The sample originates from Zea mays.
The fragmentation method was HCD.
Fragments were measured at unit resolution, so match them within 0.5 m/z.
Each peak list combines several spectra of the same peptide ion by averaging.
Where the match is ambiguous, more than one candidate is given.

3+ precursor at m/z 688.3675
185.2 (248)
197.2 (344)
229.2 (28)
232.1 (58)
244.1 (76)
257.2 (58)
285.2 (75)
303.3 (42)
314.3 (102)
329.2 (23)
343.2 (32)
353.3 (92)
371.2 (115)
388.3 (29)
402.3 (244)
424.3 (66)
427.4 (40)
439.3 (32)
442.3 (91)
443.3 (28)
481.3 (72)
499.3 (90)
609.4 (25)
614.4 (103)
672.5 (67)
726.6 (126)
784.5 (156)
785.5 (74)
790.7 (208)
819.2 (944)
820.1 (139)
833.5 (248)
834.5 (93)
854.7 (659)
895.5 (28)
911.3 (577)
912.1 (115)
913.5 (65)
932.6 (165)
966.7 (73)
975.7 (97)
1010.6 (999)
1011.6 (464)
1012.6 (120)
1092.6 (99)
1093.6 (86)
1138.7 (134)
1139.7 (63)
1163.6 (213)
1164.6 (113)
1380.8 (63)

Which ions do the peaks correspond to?
1010.6 y9, 819.2 y17++, 854.7 y18++, 911.3 y19++, 1011.6 y9 13C, 402.3 y3, 790.7 y16++, 784.5 y7, 1138.7 y10, 726.6 y14++, 614.4 y5, 975.7 y20++, 442.3 y12+++, 499.3 y4-H2O, 285.2 y2-H2O, 785.5 y7 13C, 966.7 y20-H2O++, 913.5 y8, 1380.8 y13, 1139.7 y10 13C, 303.3 y2, 427.4 b4, 895.5 y8-H2O

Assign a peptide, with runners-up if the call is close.
LELAGAGAGGQKPELGPDVQR (secure)

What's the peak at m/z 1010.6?
The annotation at m/z 1010.6 is y9, which stands for the last 9 residues (PELGPDVQR), charge 1+.

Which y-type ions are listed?
y2, y3, y5, y7, y8, y9, y10, y12, y13, y14, y16, y17, y18, y19 and y20.